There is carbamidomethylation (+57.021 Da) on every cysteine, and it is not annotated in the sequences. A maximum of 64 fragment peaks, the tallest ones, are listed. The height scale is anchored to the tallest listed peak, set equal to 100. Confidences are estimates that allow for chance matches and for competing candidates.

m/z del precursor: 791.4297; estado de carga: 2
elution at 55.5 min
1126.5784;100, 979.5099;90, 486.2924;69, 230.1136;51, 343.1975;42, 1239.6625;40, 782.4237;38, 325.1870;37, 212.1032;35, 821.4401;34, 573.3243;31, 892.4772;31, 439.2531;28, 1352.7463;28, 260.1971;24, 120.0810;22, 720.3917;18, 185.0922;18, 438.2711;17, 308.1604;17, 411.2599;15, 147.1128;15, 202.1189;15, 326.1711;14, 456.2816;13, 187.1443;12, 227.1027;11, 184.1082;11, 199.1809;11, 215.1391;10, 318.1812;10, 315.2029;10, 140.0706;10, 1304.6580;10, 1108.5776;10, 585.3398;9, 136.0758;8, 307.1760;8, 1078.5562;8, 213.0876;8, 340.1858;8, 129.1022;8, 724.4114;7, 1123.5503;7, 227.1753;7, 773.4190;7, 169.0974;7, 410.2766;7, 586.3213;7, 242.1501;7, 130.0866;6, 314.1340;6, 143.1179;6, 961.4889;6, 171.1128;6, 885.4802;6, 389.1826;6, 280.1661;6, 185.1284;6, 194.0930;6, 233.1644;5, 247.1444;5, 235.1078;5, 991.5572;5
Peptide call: QTLLFSATFSPEIK (prob. 0.99)
Chemical formula: C74H116N16O22
Explained intensity: 84%
Backbone bonds with an ion: 11 of 13
From protein: DEAD-box ATP-dependent RNA helicase RhpA (rhlE2, Q0K875)
Observed mass: 1580.845 Da
Order taken from the database: Q1-T2, P11-E12
Ions assigned: y(1) (147.11); y(2) (260.20); y(4) (486.29); y(5) (573.32); y(6) (720.39); y(7) (821.44); y(8) (892.48); y(9) (979.51); y(10) (1126.58); y(11) (1239.66); y(12) (1352.75); b(2) (230.11); b(3) (343.20); b(4) (456.28); y(1)-H2O (129.10); y(1)-NH3 (130.09); y(10)-H2O (1108.58); b(2)-H2O (212.10); b(2)-NH3 (213.09); b(3)-H2O (325.19); b(3)-NH3 (326.17); b(4)-H2O (438.27); b(4)-NH3 (439.25); b(5)-H2O (585.34); b(5)-NH3 (586.32); b(10)-H2O (1078.56); b(12)-H2O (1304.66); a(2) (202.12); a(3) (315.20); prec-H2O 2+ (782.42); int. SP (185.09); int. TL-CO (187.14); int. LL-CO (199.18); int. TL (215.14); int. PE (227.10); int. LL (227.18); int. FS (235.11); int. SPE (314.13); int. PEI (340.19); immonium F (120.08)

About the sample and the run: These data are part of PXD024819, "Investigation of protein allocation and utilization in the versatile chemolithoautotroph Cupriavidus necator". Source species: Cupriavidus necator H16. Sample details: strain: H16 (DSM 428); genome: GCA_000009285.2; material: whole cells; setting: chemostat steady state; medium: minimal medium, ammonium limitation (fructose carbon source); dilution rate: 0.20 per hour. Cleaved with trypsin. Tandem mass spectra were obtained on Q Exactive HF by means of HCD fragmentation.